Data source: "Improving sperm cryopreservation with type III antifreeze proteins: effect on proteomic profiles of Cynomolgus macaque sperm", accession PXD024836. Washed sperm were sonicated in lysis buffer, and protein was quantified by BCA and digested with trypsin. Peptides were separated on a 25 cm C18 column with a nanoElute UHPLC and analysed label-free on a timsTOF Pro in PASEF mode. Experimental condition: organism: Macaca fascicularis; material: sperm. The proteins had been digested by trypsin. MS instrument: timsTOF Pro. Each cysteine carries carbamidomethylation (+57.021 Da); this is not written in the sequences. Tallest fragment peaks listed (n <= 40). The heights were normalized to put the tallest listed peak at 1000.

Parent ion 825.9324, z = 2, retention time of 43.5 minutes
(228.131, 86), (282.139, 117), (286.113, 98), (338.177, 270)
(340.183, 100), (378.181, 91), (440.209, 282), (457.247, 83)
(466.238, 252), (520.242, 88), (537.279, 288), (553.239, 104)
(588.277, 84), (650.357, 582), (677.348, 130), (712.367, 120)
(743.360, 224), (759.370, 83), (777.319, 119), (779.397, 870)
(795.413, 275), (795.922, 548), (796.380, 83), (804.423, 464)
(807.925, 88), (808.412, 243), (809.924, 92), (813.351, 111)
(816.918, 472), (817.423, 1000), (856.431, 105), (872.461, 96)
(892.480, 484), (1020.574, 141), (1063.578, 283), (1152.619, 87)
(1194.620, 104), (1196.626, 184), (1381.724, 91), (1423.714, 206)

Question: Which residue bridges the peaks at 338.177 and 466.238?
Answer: The gap amounts to 128.061; the matching residue is glutamine (Q) at residue mass 128.059.

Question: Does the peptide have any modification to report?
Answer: Affirmative: carbamylation on K7.

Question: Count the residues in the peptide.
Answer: Residue count: 14.

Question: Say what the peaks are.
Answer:
y2 338.177
y3 466.238
y4 537.279
y5 650.357
y6 779.397
y7 892.480
y8 1063.578
y9 1194.620
y12 1423.714
y12++ 712.367
b2 228.131
b6 588.277
b7 759.370
b8 872.461
y4-NH3 520.242
b3-NH3 282.139
b5-NH3 440.209
precursor-H2O++ 816.918
precursor-NH3++ 817.423

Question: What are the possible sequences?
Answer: QVAGTMK[Carbamyl]LELAQYR (prob. 90%)

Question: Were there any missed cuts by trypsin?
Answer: No.